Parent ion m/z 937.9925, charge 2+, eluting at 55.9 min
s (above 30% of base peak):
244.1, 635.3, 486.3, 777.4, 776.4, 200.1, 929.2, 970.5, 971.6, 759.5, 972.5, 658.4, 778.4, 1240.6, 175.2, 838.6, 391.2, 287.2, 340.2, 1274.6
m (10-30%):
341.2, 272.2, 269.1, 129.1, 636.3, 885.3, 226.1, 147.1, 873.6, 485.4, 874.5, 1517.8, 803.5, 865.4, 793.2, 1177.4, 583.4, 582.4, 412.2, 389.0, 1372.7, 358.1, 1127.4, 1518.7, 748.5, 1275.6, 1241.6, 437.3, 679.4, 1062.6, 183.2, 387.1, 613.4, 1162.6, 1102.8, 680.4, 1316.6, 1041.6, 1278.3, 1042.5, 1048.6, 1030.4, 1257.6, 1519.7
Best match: AQSAPDKDKWLPFFPK
Match probability: 0.99
Backbone bonds with an ion: 9 of 15; Taxon: Homo sapiens
Annotated peaks: 129.1 is y1-H2O, 147.1 is y1, 183.2 is b2-NH3, 200.1 is b2, 226.1 is y2-H2O, 244.1 is y2, 269.1 is b3-H2O, 287.2 is b3, 340.2 is b4-H2O, 358.1 is b4, 391.2 is y3, 437.3 is b5-H2O, 635.3 is y5, 636.3 is y5 iso1, 748.5 is y6, 759.5 is y12^2, 838.6 is y14^2, 929.2 is p-H2O^2, 1062.6 is y8, 1127.4 is b10, 1240.6 is b11, 1241.6 is b11 iso1, 1517.8 is y12, 1518.7 is y12 iso1

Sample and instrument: Sample: Homo sapiens. Sample details: strain: HEK; material: cell lysate; extract: GFP-Trap immunoprecipitation, on-bead trypsin/LysC digest; time: 2 days after transfection. Digestion of the proteins employed trypsin. The measurements used Orbitrap Fusion as the mass spectrometer and HCD for fragmentation. Fragment m/z values are accurate only to about 0.5.